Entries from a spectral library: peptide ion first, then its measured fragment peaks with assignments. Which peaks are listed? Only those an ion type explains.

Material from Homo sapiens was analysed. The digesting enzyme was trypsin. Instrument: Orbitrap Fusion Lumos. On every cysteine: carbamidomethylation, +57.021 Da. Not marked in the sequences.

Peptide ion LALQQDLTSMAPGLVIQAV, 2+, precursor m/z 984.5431
268.165|71.5(int(PGL)) 299.171|58.8(y3-H2O) 313.186|34.1(int(ALQ)) 317.182|21.3(y3) 341.219|15.2(int(VIQ))
367.234|100.0(int(PGLV)) 372.150|17.0(int(QQD)) 426.268|14.0(b4) 430.263|13.5(y4) 480.318|43.0(int(PGLVI))
608.376|46.8(int(PGLVIQ)) 669.359|25.7(b6) 782.439|21.9(b7) 796.491|73.7(y8) 865.468|13.5(b8-H2O)
867.531|25.0(y9) 883.488|14.1(b8) 1083.540|30.9(b10-H2O) 1101.560|21.7(b10) 1154.589|32.0(b11-H2O)
1155.575|18.3(b11-NH3) 1172.596|76.6(b11) 1326.668|22.9(b13)
Conf.: almost certain, 99%